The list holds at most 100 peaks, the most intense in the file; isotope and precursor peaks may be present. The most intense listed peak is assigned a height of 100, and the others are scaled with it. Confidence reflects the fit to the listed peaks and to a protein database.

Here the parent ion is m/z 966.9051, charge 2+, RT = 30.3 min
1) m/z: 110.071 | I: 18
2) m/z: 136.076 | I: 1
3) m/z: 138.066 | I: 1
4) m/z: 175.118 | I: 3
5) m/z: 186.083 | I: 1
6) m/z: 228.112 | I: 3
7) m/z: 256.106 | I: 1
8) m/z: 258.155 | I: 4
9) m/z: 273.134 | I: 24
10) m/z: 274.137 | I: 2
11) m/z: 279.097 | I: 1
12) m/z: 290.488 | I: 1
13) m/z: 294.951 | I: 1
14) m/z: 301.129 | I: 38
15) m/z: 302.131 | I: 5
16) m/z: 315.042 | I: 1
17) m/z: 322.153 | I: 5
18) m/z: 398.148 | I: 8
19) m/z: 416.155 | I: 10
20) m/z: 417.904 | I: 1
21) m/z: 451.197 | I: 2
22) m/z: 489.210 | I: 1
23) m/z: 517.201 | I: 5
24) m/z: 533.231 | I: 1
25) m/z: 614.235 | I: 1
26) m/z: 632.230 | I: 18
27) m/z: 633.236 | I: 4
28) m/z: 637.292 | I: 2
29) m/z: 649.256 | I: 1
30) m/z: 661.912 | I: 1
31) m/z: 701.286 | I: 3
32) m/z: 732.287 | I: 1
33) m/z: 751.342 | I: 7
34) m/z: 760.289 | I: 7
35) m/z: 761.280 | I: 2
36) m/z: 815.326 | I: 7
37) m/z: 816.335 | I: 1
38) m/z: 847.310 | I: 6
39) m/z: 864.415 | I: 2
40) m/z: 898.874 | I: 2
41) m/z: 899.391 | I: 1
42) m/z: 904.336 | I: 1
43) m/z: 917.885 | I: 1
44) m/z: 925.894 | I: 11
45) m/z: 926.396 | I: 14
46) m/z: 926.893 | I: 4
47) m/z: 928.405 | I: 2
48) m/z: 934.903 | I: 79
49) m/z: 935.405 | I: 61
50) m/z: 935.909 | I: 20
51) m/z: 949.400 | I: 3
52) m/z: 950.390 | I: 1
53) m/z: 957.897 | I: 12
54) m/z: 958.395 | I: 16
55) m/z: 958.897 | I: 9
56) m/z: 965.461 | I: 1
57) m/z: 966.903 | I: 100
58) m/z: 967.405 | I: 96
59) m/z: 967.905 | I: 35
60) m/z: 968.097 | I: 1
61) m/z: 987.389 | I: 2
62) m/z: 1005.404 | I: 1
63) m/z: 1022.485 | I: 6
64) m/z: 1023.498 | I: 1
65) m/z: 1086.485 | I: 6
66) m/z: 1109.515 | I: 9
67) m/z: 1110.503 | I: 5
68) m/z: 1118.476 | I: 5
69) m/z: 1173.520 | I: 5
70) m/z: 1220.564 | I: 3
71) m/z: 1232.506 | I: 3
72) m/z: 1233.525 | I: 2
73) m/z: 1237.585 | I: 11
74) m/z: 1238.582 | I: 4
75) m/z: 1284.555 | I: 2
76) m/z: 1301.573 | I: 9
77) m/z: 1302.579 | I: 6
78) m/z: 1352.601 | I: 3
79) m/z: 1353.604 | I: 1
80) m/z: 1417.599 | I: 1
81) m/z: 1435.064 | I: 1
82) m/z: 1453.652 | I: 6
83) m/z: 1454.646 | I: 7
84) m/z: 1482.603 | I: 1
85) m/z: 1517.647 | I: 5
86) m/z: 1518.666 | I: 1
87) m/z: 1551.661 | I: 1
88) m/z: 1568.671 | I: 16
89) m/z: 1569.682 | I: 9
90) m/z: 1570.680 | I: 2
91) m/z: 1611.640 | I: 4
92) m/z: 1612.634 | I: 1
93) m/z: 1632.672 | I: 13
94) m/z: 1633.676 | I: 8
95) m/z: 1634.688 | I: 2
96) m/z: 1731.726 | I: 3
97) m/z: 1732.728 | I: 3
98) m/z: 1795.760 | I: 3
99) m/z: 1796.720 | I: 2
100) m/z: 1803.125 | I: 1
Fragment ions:
ion	m/z
y1 +R	175.118
y2 +M(ox)	322.153
y3 +E	451.197
y5 +SY	701.286
y6 +N	815.326
y7 +I	928.405
y9 +GT	1086.485
y10 +S	1173.520
y11 +Q	1301.573
y13 +TD	1517.647
y14 +D	1632.672
y15 +Y	1795.760
b2 +HY	301.129
b3 +D	416.155
b4 +T	517.201
b5 +D	632.230
b6 +Q	760.289
b7 +S	847.310
b8 +G	904.336
b9 +T	1005.404
b10 +I	1118.476
b11 +N	1232.506
b13 +SY	1482.603
b14 +E	1611.640
y2-CH4SO	258.155
y5-CH4SO	637.292
y7-CH4SO	864.415
y8-CH4SO	965.461
y9-CH4SO	1022.485
y10-CH4SO	1109.515
y11-NH3	1284.555
y12-CH4SO	1352.601
y13-CH4SO	1453.652
y14-CH4SO	1568.671
b3-H2O	398.148
b9-H2O	987.389
a2	273.134
a4	489.210
a6	732.287
precursor-CH4SO 2+	934.903
precursor-H2O 2+	957.897
precursor-NH3 2+	958.395
precursor 2+	966.903
int(YD)	279.097
H immonium	110.071
Y immonium	136.076
a2 isotope	274.137
b2 isotope	302.131
b5 isotope	633.236
y6 isotope	816.335
precursor-CH4SO 2+ isotope	935.405
precursor-CH4SO 2+ 2nd isotope	935.909
precursor-NH3 2+ isotope	958.897
precursor 2+ isotope	967.405
precursor 2+ 2nd isotope	967.905
y9-CH4SO isotope	1023.498
y11 isotope	1302.579
y12-CH4SO isotope	1353.604
y13-CH4SO isotope	1454.646
y14-CH4SO isotope	1569.682
y14-CH4SO 2nd isotope	1570.680
b14 isotope	1612.634
y14 isotope	1633.676
y14 2nd isotope	1634.688
Call: HYDTDQSGTINSYEM(ox)R (0.99)
Monoisotopic mass: 1931.7956 Da | Explained intensity: 88% | Cleavages seen: 14 of 15 | Protein: Calpain-3 (CAPN3, P20807) | Protein positions: 733-748 | Observed mass: 1931.796 Da

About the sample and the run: The analysed material came from Homo sapiens. enzyme=trypsin. Method used for fragmentation: HCD.